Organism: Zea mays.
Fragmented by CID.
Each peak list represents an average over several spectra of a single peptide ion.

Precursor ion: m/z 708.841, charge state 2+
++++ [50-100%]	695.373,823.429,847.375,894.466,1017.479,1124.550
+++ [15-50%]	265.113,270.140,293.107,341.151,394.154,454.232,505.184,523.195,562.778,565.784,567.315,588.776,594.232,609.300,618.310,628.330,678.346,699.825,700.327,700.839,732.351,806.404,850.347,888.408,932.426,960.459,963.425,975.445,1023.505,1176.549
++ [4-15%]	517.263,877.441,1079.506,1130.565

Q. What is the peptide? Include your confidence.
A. YETEAQQIIANH
Posterior probability: 99%

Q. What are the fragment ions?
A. 265.113 = a_2; 293.107 = b_2; 341.151 = y_3; 394.154 = b_3; 454.232 = y_4; 505.184 = b_4-H2O; 523.195 = b_4; 562.778 = y_10^2; 567.315 = y_5; 594.232 = b_5; 678.346 = y_6-NH3; 695.373 = y_6; 699.825 = p-H2O^2; 700.327 = p-H2O^2 13C; 700.839 = p-H2O^2 13C2; 806.404 = y_7-NH3; 823.429 = y_7; 850.347 = b_7; 877.441 = y_8-NH3; 894.466 = y_8; 963.425 = b_8; 1023.505 = y_9; 1124.550 = y_10

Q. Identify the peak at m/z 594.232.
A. The ion at m/z 594.232 is b_5, corresponding to the first 5 residues (YETEA), charge 1+.

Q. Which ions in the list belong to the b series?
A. b2, b3, b4, b5, b7 and b8.